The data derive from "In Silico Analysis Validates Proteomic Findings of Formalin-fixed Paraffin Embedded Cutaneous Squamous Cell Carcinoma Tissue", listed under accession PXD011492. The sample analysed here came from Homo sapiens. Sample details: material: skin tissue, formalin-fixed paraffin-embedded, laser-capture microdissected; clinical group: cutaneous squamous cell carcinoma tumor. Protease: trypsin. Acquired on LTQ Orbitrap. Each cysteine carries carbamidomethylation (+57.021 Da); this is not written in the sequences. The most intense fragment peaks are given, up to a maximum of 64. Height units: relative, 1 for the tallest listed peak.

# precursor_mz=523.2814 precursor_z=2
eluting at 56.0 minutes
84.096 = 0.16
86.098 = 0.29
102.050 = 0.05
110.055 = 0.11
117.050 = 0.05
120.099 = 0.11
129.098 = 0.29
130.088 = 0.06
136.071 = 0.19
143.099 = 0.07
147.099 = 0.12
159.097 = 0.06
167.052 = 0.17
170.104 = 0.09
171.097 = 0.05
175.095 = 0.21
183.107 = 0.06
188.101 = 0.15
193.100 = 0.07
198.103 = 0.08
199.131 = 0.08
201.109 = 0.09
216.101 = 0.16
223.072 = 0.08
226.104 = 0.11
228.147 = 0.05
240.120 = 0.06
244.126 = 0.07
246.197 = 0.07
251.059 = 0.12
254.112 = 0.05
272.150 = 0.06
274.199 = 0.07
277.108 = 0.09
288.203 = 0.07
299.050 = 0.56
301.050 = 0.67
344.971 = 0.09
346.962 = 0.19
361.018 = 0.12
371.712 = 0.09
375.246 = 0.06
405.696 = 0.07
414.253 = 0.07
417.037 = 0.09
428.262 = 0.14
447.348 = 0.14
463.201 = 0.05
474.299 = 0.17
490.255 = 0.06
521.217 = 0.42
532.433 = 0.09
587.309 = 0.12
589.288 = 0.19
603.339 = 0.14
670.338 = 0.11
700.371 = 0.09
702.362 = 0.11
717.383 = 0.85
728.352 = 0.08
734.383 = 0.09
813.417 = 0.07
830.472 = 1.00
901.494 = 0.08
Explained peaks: 86.098 = immonium L/I; 130.088 = y1-17; 188.101 = a2; 216.101 = b2; 474.299 = y4; 700.371 = y6-17; 717.383 = y6; 830.472 = y7
Possible identities:
* SQLENQKAK (likely)
Measured neutral mass: 1044.548 Da